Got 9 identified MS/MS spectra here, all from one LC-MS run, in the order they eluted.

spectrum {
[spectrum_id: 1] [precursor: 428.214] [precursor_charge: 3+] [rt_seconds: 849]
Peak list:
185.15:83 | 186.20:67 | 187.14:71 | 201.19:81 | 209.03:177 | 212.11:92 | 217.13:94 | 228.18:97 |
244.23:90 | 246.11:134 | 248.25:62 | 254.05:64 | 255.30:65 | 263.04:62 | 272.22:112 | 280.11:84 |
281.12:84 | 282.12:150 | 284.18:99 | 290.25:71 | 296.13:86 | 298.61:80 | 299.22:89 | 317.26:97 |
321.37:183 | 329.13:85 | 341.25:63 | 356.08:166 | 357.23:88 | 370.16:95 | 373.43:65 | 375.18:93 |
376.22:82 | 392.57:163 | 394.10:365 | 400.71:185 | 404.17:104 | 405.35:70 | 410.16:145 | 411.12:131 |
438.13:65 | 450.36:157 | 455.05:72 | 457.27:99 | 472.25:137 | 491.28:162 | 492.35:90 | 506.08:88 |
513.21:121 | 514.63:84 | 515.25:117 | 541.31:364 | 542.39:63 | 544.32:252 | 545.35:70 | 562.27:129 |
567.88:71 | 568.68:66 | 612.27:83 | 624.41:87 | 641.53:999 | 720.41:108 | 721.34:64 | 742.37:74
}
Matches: {"HAANFTPSGQPR": 0.99}
Chemical formula: C55H83N19O17
Assignments:
m/z 209.03: b2
m/z 272.22: y2
m/z 280.11: b3
m/z 321.37: y6 2+
m/z 370.16: b7 2+
m/z 394.10: b4
m/z 457.27: y4
m/z 541.31: b5
m/z 542.39: b5 isotope
m/z 544.32: y5
m/z 545.35: y5 isotope
m/z 641.53: y6
m/z 742.37: y7

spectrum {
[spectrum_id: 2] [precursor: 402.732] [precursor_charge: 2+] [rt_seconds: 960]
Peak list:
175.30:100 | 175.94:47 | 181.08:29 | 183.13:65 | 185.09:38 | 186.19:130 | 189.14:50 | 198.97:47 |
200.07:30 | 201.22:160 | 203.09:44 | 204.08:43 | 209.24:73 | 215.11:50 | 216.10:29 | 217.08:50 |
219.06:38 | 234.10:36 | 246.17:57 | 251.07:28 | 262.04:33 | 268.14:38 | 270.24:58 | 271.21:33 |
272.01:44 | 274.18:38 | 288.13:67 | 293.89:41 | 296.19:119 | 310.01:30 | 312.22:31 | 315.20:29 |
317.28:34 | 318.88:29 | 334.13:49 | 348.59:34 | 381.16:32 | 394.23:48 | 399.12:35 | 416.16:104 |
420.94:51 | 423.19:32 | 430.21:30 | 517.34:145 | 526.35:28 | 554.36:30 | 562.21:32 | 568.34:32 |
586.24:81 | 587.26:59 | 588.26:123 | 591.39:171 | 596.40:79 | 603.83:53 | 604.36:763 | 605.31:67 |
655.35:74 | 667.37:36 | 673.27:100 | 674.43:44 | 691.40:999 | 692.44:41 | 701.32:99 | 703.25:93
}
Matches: {"LSSTQLR": 0.99}
Chemical formula: C33H61N11O12
Assignments:
m/z 175.30: y1
m/z 183.13: b2-H2O
m/z 201.22: b2
m/z 416.16: y3
m/z 517.34: y4 or b5
m/z 586.24: y5-H2O
m/z 604.36: y5
m/z 605.31: y5 isotope
m/z 673.27: y6-H2O
m/z 691.40: y6
m/z 692.44: y6 isotope

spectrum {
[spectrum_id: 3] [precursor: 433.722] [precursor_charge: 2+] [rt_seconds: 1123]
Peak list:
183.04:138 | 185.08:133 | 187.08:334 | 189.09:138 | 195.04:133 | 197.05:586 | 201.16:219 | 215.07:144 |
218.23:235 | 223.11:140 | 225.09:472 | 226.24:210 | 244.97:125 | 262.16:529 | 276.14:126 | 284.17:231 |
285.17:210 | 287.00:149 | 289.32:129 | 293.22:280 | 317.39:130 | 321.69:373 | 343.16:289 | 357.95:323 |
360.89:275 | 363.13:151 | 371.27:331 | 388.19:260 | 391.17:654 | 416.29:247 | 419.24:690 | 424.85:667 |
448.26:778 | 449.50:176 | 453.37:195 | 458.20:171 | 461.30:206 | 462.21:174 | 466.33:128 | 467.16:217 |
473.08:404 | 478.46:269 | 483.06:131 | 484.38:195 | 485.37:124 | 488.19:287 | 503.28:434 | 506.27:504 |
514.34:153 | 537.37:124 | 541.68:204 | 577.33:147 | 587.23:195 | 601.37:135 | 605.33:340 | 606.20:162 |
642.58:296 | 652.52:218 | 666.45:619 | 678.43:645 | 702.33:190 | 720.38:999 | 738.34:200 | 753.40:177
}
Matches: {"(pyro)-QLGHSVDK": 0.98}
Chemical formula: C37H59N11O13
Assignments:
m/z 197.05: a2
m/z 225.09: b2
m/z 262.16: y2
m/z 293.22: y5 2+
m/z 321.69: y6 2+
m/z 419.24: b4
m/z 424.85: p-H2O 2+
m/z 448.26: y4
m/z 506.27: b5
m/z 605.33: b6
m/z 606.20: b6 isotope
m/z 702.33: b7-H2O
m/z 720.38: b7

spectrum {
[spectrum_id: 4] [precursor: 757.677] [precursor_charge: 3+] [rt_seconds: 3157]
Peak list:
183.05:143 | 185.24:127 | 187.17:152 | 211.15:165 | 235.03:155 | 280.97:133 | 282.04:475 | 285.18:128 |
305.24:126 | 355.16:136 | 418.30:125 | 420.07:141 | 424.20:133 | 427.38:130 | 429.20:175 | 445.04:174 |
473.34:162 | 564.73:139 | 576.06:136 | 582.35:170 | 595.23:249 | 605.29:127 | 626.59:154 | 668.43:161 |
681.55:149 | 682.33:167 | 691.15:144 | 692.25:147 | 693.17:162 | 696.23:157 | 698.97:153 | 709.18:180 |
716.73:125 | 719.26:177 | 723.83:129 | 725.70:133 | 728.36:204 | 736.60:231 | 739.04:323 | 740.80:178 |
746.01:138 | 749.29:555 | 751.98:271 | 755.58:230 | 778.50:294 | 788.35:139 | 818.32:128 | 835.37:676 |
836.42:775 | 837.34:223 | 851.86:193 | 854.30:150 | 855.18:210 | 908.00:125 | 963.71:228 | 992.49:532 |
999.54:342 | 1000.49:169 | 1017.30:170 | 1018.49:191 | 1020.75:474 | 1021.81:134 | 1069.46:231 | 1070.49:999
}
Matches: {"GPGPEGSGAGSYFSGQGSDTGASLK": 0.90}
Chemical formula: C95H143N27O38
Assignments:
m/z 418.30: y4
m/z 582.35: b7
m/z 626.59: b14 2+
m/z 719.26: b16 2+
m/z 751.98: p-H2O 3+
m/z 778.50: y8
m/z 835.37: y9
m/z 836.42: b11-H2O or y18-H2O 2+
m/z 963.71: y10
m/z 999.54: b12-H2O
m/z 1000.49: b12-H2O isotope
m/z 1020.75: y11
m/z 1021.81: y11 isotope

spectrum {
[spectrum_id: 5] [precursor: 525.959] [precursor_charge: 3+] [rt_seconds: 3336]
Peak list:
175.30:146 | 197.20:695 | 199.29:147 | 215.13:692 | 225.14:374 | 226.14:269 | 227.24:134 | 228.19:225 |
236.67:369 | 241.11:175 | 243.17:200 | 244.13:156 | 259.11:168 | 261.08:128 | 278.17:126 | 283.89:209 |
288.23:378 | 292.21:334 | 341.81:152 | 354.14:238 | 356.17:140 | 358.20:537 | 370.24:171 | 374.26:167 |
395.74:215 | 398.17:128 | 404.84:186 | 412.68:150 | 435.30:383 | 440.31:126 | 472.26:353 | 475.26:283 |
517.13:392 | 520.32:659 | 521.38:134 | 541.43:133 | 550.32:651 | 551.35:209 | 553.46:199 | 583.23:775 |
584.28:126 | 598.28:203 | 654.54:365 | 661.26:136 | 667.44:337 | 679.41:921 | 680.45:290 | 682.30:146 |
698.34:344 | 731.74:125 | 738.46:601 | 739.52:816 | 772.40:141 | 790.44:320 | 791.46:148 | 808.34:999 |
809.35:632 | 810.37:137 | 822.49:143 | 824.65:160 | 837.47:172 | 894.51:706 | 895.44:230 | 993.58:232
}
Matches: {"RSNPQVGVAFPYIK": 0.99}
Chemical formula: C73H114N20O19
Assignments:
m/z 228.19: b4 2+
m/z 243.17: y2-NH3
m/z 292.21: b5 2+
m/z 341.81: b6 2+
m/z 358.20: b3
m/z 370.24: b7 2+
m/z 520.32: y4
m/z 521.38: y4 isotope
m/z 583.23: b5
m/z 584.28: b5 isotope
m/z 667.44: y5
m/z 682.30: b6
m/z 738.46: y6
m/z 739.52: b7
m/z 837.47: y7
m/z 894.51: y8
m/z 895.44: y8 isotope
m/z 993.58: y9

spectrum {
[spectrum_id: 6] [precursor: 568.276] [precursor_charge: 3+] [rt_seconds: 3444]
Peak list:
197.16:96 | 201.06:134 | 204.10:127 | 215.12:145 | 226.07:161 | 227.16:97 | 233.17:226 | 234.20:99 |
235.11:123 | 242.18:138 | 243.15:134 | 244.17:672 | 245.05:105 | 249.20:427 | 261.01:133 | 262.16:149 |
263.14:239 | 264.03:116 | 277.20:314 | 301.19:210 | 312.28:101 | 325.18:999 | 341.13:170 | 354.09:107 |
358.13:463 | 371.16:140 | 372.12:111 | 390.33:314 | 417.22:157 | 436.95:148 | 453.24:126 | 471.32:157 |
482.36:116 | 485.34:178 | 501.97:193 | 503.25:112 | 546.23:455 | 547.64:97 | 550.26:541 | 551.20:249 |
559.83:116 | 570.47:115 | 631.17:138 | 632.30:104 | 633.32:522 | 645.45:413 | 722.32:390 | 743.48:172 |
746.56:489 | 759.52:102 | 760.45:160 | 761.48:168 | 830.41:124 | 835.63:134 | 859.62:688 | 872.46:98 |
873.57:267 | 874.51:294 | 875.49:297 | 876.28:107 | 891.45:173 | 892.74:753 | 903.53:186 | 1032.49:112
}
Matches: {"ELEVAESDGQVELER": 0.90}
Chemical formula: C70H115N19O30
Assignments:
m/z 215.12: a2
m/z 417.22: y3
m/z 453.24: b4-H2O
m/z 471.32: b4
m/z 546.23: y4
m/z 570.47: b11-H2O 2+
m/z 645.45: y5
m/z 830.41: y7
m/z 873.57: b8
m/z 1032.49: y9

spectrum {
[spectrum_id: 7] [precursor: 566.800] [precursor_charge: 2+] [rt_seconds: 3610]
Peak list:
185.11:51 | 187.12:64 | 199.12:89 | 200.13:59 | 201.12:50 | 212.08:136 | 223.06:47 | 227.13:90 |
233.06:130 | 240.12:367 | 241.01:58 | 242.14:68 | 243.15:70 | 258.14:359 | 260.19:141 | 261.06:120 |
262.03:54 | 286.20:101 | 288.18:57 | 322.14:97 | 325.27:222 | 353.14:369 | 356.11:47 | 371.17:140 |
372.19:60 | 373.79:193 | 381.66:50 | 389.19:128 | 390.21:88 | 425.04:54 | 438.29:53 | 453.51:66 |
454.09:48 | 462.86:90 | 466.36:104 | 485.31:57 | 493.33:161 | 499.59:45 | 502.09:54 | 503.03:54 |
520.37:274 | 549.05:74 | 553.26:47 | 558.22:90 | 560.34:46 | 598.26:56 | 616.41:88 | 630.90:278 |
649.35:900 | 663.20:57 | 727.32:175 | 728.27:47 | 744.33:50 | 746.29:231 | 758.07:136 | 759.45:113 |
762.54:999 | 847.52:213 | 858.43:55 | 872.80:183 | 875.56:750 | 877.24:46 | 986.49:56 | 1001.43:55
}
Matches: {"EQIIEMELK": 0.99}
Chemical formula: C49H85N11O17S
Assignments:
m/z 240.12: b2-H2O
m/z 242.14: y2-H2O
m/z 243.15: y2-NH3
m/z 258.14: b2
m/z 260.19: y2
m/z 325.27: y5 2+
m/z 353.14: b3-H2O
m/z 371.17: b3
m/z 389.19: y3
m/z 438.29: y7 2+
m/z 466.36: b4-H2O
m/z 493.33: y8-H2O 2+
m/z 520.37: y4
m/z 649.35: y5
m/z 727.32: b6-NH3
m/z 728.27: b6-NH3 isotope
m/z 762.54: y6
m/z 858.43: y7-NH3
m/z 875.56: y7
m/z 986.49: b8

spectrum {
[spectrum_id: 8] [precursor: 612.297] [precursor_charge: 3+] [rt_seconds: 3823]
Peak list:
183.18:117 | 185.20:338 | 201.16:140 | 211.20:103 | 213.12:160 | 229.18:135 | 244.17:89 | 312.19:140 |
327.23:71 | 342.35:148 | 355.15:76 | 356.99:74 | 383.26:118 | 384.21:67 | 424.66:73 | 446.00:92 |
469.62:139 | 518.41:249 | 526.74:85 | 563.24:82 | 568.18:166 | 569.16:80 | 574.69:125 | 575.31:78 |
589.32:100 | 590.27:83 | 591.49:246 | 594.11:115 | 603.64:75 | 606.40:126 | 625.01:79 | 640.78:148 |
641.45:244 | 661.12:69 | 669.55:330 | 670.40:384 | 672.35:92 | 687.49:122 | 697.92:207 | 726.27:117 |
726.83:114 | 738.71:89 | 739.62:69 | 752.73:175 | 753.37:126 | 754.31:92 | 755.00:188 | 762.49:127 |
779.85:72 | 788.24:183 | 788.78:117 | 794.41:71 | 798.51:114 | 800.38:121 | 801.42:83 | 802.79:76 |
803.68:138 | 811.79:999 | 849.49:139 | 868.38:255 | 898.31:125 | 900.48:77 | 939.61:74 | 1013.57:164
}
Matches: {"HGNMEEAEHLLQDAIK": 0.99}
Chemical formula: C77H123N23O27S
Assignments:
m/z 469.62: y8 2+
m/z 518.41: b9 2+
m/z 574.69: b10 2+
m/z 606.40: p-H2O 3+
m/z 625.01: y11-H2O 2+
m/z 670.40: y6-NH3 or a6
m/z 687.49: y6
m/z 752.73: b13 2+
m/z 788.24: b14 2+
m/z 800.38: y7
m/z 849.49: y15 2+
m/z 898.31: b8

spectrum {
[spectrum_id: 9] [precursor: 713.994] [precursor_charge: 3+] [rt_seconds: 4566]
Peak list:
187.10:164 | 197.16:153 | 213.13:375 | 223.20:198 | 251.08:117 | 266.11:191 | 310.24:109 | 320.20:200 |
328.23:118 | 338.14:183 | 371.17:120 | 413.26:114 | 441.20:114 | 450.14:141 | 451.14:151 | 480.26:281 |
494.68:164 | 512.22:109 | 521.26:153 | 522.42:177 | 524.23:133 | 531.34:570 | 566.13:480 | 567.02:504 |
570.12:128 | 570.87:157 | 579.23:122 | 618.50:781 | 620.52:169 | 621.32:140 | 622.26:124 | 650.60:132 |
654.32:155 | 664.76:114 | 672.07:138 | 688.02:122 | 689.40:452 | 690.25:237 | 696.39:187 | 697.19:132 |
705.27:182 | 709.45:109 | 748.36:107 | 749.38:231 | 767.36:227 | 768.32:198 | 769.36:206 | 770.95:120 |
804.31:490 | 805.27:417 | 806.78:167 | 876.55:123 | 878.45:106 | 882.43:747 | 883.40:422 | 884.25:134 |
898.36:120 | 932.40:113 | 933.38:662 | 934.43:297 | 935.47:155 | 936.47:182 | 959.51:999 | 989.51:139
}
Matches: {"LPC(cam)PEGLDPDIEDASPVC(cam)R": 0.99}
Chemical formula: C89H142N24O33S2
Assignments:
m/z 371.17: b3
m/z 524.23: y9 2+
m/z 531.34: y4
m/z 618.50: y5
m/z 654.32: b6
m/z 689.40: y6
m/z 690.25: y6 isotope
m/z 749.38: b7-H2O
m/z 767.36: b7
m/z 804.31: y7
m/z 882.43: b8
m/z 883.40: b8 isotope
m/z 933.38: y8
m/z 934.43: y8 isotope

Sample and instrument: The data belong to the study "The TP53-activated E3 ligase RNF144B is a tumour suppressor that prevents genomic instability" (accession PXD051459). Sample source (organism): Mus musculus. GFP-sorted MEFs lysed in 6 M urea/200 mM ammonium bicarbonate, sonicated, digested with trypsin and Lys-C; 2 µg analysed label-free by LC-MS/MS with a 90 min gradient on an Orbitrap Eclipse; Proteome Discoverer/Mascot search. Proteolytic enzyme: trypsin. The measurements used Orbitrap Eclipse as the mass spectrometer and HCD for fragmentation. MS2 resolution: low (0.5 m/z tolerance).